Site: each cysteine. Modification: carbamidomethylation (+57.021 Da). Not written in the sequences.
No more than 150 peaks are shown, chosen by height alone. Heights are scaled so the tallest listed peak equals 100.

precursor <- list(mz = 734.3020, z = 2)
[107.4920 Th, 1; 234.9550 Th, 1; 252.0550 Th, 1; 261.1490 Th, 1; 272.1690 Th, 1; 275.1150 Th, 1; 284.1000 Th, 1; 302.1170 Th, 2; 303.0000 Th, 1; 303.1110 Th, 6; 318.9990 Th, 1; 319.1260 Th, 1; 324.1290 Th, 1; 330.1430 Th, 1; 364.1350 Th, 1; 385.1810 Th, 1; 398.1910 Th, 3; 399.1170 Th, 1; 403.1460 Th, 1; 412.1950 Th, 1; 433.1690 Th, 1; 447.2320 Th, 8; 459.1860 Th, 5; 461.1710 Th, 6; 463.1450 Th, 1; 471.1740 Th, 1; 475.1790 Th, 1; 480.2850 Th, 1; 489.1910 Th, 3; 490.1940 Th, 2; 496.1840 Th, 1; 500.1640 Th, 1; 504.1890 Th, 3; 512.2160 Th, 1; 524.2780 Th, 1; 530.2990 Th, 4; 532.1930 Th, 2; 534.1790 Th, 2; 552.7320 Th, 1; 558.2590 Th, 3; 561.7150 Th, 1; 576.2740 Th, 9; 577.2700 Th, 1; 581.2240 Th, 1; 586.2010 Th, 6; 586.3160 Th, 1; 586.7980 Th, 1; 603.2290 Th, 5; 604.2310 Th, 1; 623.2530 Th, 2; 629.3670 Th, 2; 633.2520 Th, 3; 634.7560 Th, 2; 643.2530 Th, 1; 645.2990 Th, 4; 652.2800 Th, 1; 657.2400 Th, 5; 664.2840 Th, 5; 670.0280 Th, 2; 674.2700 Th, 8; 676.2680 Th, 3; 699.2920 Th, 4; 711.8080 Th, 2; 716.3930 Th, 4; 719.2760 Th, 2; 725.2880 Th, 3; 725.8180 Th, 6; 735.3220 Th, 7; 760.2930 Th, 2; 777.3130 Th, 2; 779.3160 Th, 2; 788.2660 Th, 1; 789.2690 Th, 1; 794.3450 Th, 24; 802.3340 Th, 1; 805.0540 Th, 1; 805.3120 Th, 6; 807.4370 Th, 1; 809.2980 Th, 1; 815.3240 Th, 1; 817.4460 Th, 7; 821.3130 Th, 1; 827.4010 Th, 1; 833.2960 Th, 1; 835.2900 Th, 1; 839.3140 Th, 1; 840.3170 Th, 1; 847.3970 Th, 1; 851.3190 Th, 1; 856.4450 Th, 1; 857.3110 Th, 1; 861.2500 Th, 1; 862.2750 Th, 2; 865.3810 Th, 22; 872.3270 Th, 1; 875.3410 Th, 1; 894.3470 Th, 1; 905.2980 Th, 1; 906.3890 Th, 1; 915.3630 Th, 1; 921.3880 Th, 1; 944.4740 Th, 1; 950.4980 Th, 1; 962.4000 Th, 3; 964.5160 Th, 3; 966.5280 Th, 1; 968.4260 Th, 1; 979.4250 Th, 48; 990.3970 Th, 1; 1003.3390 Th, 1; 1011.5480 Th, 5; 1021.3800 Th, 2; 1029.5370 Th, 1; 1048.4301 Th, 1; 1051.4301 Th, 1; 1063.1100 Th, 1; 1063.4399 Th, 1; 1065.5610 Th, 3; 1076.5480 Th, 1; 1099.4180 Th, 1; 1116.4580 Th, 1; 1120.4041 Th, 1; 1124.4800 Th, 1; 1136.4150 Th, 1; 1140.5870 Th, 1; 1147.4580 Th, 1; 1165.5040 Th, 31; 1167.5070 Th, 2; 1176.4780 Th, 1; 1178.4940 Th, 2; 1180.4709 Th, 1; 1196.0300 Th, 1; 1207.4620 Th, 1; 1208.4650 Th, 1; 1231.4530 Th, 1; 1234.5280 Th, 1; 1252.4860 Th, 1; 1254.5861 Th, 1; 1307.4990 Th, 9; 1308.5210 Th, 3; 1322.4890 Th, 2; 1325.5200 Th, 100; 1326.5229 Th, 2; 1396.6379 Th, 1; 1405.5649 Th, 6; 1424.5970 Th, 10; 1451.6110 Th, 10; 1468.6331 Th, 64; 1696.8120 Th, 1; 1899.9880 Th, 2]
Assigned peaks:
- y(3) +WNK, 447.2320
- y(4) +E, 576.2740
- y(6) +MS, 794.3450
- y(7) +A, 865.3810
- y(8) +N, 979.4250
- y(9) +W, 1165.5040
- y(10) +C, 1325.5200
- b(3) +AAC, 303.1110
- b(4) +W, 489.1910
- b(5) +N, 603.2290
- b(6) +A, 674.2700
- b(7) +M, 805.3120
- b(9) +SE, 1021.3800
- b(10) +W, 1207.4620
- y(4)-H2O, 558.2590
- y(5)-H2O, 645.2990
- y(6)-NH3, 777.3130
- y(8)-NH3, 962.4000
- b(4)-H2O, 471.1740
- b(5)-NH3, 586.2010
- b(6)-NH3, 657.2400
- a(3), 275.1150
- internal-ACWN, 532.1930
- b(4) isotope, 490.1940
- b(5) isotope, 604.2310
- b(10) isotope, 1208.4650
- y(10) isotope, 1326.5229
Match: AACWNAMSEWNK (0.99)
PTMs: only the fixed ones
Precursor error: -12.0 ppm
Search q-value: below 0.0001
Protein match: Uncharacterized protein (PDIGIT_LOCUS7225, A0A9W4UDG2)
Location: 178-189
Protein's organism: Periconia digitata
Precursor neutral mass: 1466.589 Da
Order not shown by the fragments: N11-K12

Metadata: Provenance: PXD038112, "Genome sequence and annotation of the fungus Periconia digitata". The sample was prepared from Periconia digitata. Recorded for this sample: strain: Y3 (CNCM I-4278); material: mycelium. Proteins were proteolysed with trypsin. MS/MS acquired on timsTOF Pro.